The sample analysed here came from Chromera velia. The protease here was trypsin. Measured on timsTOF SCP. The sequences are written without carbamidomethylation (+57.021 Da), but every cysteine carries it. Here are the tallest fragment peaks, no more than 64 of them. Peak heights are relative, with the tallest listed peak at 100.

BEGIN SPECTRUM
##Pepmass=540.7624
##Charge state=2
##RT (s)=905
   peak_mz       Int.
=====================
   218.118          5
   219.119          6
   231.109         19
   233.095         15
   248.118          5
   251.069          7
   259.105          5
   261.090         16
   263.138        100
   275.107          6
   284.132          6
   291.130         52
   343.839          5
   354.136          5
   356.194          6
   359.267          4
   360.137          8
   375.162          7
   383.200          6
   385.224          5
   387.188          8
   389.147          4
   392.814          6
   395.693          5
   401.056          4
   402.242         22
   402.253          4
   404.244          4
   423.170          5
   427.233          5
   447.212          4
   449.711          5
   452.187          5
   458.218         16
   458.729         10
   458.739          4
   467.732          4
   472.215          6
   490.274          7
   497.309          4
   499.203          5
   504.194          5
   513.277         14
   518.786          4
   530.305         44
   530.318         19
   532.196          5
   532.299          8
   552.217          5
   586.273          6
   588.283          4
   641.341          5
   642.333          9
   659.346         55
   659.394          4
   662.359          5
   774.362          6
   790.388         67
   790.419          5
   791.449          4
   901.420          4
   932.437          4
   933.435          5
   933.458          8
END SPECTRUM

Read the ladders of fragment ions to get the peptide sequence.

The neutral mass is 1079.510 Da for the 2+ precursor at m/z 540.7624.

From a start of water plus a proton (19.018), the y ions read from the C-terminal end:
y? 402.242: +383.224 = a stretch that the mass alone does not identify
y? 530.305: +128.063 = Q
y? 659.346: +129.041 = E
y? 790.388: +131.042 = M
y? 933.435: +143.047 = E(+14.02)
Last y ion to MH+: 147.08 = F

Reading, N- to C-terminus: FE(+14.02)MEQ<383.224> (unresolved stretches are given as masses).

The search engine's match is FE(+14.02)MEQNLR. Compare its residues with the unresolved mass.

The gap of 383.224 is NLR, calculated 383.228.
Peptide mass: 1079.507 Da (calculated).

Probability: 90%
Labelled peaks:
402.242 → y3
530.305 → y4
659.346 → y5
790.388 → y6
395.693 → y6^2
933.435 → y7
291.130 → b2
385.224 → y3-NH3
513.277 → y4-NH3
641.341 → y5-H2O
642.333 → y5-NH3
387.188 → y6-NH3^2
458.218 → y7-H2O^2
263.138 → a2
233.095 → int. ME-CO
261.090 → int. ME
389.147 → int. MEQ